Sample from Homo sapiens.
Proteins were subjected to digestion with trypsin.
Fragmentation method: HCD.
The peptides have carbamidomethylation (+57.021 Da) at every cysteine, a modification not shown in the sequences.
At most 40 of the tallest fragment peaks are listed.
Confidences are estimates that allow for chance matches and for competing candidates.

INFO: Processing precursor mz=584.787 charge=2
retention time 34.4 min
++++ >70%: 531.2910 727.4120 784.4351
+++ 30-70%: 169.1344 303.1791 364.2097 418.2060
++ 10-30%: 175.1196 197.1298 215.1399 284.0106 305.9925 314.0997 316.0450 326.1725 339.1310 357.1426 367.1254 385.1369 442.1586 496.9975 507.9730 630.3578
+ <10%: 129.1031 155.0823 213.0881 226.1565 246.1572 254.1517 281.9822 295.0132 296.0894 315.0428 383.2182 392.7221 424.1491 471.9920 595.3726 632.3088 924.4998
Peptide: [-17.0265]-QDSAGPVLDGAR - confident
Mods: cyclisation to pyroglutamate on the N-terminus; Chemical formula: C48H77N15O19; Calculated monoisotopic mass: 1167.5520 Da; Cleavages seen: 9 of 11; Source protein: Cingulin-like protein 1 (CGNL1, Q0VF96); Species: Homo sapiens; Observed mass: 1167.559 Da
Marked peaks:
175.1196: y1
246.1572: y2
303.1791: y3
418.2060: y4
531.2910: y5
630.3578: y6
727.4120: y7
364.2097: y7^2
784.4351: y8
392.7221: y8^2
314.0997: b3
385.1369: b4
442.1586: b5
924.4998: y10-H2O
296.0894: b3-H2O
367.1254: b4-H2O
424.1491: b5-H2O
357.1426: a4
155.0823: int(GP)
169.1344: int(PV-CO)
197.1298: int(PV)
254.1517: int(GPV)